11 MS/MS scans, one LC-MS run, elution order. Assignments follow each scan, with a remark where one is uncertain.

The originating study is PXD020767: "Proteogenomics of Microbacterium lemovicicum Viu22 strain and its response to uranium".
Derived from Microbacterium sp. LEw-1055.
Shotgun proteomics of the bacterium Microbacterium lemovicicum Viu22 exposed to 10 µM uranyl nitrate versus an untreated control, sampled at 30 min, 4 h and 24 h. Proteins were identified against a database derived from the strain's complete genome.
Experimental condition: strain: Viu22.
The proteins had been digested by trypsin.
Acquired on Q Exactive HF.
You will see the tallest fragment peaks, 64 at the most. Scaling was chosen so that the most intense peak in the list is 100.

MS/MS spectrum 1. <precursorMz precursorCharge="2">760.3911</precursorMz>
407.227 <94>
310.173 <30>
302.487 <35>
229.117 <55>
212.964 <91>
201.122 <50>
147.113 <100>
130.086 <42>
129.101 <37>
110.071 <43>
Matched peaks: [(147.113, "y1 +K"), (310.173, "y2 +Y"), (407.227, "y3 +P"), (229.117, "b2 +VE"), (129.101, "y1-18"), (130.086, "y1-17"), (201.122, "a2")]
Peptide: VEEGGNLANKTPYK 90%
Bonds covered: 4 of 13
Protein match: Glutamine synthetase (RSA3_13175, A0A147F5B9)

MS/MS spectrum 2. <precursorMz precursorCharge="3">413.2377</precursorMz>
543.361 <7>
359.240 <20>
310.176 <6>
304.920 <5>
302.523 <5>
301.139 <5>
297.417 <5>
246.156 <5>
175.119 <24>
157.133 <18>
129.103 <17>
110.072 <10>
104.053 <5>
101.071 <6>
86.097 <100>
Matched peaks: [(175.119, "y1 +R"), (246.156, "y2 +A"), (359.240, "y3 +L"), (543.361, "y5 +AL"), (86.097, "Imm-L/I"), (101.071, "Imm-Q"), (110.072, "Imm-H")]
Peptide: VAHSTAQALLAR 90%
Bonds covered: 4 of 11

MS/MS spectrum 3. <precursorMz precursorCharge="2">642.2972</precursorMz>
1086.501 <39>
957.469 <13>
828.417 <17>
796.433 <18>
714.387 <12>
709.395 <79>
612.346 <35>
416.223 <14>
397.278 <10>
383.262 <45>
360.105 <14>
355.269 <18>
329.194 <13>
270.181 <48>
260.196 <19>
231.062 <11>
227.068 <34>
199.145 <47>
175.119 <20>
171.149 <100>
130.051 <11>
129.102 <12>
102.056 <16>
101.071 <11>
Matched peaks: [(175.119, "y1 +R"), (329.194, "y3 +GP"), (416.223, "y4 +S"), (612.346, "y6 +PV"), (709.395, "y7 +P"), (796.433, "y8 +S"), (130.051, "b1 +(+42.01)-S"), (360.105, "b3 +DD"), (227.068, "b2-18"), (102.056, "a1"), (101.071, "Imm-Q")]
Peptide: (+42.01)-SDDQSPPVSGPR 99%
Bonds covered: 8 of 11

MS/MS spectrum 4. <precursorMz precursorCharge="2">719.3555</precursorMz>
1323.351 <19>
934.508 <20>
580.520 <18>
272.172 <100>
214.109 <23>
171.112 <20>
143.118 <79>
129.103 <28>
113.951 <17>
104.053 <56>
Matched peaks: [(272.172, "y2 +PR"), (934.508, "y7"), (171.112, "b2 +AV"), (143.118, "a2"), (104.053, "Imm-M")]
Peptide: AVMSDKEYIEPR 90%
Bonds covered: 3 of 11

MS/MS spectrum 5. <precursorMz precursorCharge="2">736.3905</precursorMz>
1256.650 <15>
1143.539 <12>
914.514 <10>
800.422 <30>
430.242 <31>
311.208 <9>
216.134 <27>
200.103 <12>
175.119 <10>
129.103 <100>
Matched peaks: [(175.119, "y1 +R"), (430.242, "y4 +PGT"), (800.422, "y8"), (1256.650, "y12"), (216.134, "b2 +SK"), (311.208, "b3-18")]
Peptide: SKLDDLAEAVPGTR 90%
Bonds covered: 4 of 13

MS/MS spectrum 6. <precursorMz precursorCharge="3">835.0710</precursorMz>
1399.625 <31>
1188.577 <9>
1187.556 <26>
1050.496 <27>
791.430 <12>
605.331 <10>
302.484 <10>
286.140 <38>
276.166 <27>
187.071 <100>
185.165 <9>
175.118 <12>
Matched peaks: [(175.118, "y1 +R"), (276.166, "y2 +T"), (605.331, "y5 +SLE"), (791.430, "y7 +SV"), (1050.496, "y10 +GSD"), (1187.556, "y11 +H"), (1399.625, "y13 +PD"), (187.071, "b2 +GE"), (286.140, "b3 +V")]
Peptide: GEVLGSFALTEPDHGSDSVSLETR 90%
Bonds covered: 9 of 23

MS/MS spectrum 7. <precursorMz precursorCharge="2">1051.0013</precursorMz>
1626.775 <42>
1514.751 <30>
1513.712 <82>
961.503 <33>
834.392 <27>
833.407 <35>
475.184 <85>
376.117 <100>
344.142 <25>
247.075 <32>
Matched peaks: [(833.407, "y8"), (961.503, "y9 +K"), (1513.712, "y13"), (247.075, "b2 +MD"), (376.117, "b3 +E"), (475.184, "b4 +V"), (344.142, "int. DEV")]
Peptide: MDEVIFEEFKGTGNSELR 90%
Bonds covered: 6 of 17
Protein match: Transcription termination factor Rho (rho, A0A4Y4B8I8)

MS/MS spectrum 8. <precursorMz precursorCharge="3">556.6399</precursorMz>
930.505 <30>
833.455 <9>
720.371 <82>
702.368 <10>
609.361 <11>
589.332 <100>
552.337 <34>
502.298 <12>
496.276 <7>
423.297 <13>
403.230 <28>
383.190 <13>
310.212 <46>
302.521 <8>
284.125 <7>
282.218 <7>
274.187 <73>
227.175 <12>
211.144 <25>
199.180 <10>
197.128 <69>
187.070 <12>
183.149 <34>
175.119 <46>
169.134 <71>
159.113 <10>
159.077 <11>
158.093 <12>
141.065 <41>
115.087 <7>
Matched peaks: [(175.119, "y1 +R"), (274.187, "y2 +V"), (403.230, "y3 +E"), (502.298, "y4 +V"), (589.332, "y5 +S"), (720.371, "y6 +M"), (833.455, "y7 +L"), (930.505, "y8 +P"), (187.070, "b2 +AD"), (284.125, "b3 +P"), (383.190, "b4 +V"), (496.276, "b5 +I"), (609.361, "b6 +L"), (158.093, "y1-17"), (159.077, "a2"), (169.134, "int. PV-28"), (183.149, "int. PL-28"), (197.128, "int. PV"), (199.180, "int. IL-28"), (211.144, "int. PL"), (227.175, "int. IL"), (310.212, "int. PVI"), (423.297, "int. PVIL"), (552.337, "int. PVILE")]
Peptide: ADPVILEPLMSVEVR 99%
Bonds covered: 13 of 14

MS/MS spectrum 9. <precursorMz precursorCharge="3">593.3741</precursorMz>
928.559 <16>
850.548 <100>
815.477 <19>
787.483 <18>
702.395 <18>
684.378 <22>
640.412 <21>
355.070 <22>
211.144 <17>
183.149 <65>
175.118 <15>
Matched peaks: [(175.118, "y1 +R"), (640.412, "y6"), (850.548, "y8 +PI"), (702.395, "b6"), (815.477, "b7 +I"), (928.559, "b8 +L"), (684.378, "b6-18"), (787.483, "a7"), (183.149, "int. LP-28"), (211.144, "int. LP")]
Peptide: RFPSLTILPIAPLLAR 90%
Bonds covered: 5 of 15

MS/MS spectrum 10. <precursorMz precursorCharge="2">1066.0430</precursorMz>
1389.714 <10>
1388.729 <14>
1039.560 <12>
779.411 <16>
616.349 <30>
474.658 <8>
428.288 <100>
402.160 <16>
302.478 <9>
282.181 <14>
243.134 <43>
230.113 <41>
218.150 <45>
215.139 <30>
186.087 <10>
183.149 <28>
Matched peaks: [(218.150, "y2 +AK"), (428.288, "y4 +PI"), (616.349, "y6 +GM"), (779.411, "y7 +Y"), (1039.560, "y9 +FL"), (1388.729, "y12 +YSV"), (243.134, "b2 +LE"), (215.139, "a2"), (186.087, "int. QG"), (230.113, "int. TQ"), (282.181, "int. PIA"), (402.160, "int. TQGD")]
Peptide: LETQGDVYSVFLYGMPIAK 90%
Bonds covered: 7 of 18

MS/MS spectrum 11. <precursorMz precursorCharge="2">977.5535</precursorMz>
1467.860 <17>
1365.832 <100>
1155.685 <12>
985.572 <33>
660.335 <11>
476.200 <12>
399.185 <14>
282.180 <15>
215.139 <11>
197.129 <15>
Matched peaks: [(660.335, "y7"), (985.572, "y10 +IVL"), (1155.685, "y12 +AV"), (1365.832, "y14 +PL"), (399.185, "b4-18"), (197.129, "int. IT-18"), (215.139, "int. IT"), (282.180, "int. PLA")]
Peptide: SDITATPLAVIVLAAGQGTR 60%